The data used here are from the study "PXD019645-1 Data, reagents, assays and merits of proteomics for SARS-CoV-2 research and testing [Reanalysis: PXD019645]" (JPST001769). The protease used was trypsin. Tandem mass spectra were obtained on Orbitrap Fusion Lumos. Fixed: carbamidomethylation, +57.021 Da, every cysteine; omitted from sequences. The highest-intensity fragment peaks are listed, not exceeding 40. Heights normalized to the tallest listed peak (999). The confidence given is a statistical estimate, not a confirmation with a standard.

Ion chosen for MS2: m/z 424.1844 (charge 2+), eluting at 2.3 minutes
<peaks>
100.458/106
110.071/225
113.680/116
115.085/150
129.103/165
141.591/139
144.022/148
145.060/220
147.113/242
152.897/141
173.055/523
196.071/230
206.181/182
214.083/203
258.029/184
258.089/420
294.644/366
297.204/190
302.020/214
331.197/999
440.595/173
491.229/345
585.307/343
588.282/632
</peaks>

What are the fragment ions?
147.113 = y1, 331.197 = y3, 491.229 = y4, 588.282 = y5, 294.644 = y5(2+), 173.055 = b2, 129.103 = y1-18, 145.060 = a2, 258.089 = int PC

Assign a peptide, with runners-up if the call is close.
DGSPCPSK
Assignment confidence: secure, 99%

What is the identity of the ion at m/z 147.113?
Identity of m/z 147.113: y1 - the last residue (K), charge 1+.

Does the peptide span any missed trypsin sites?
Count: 0.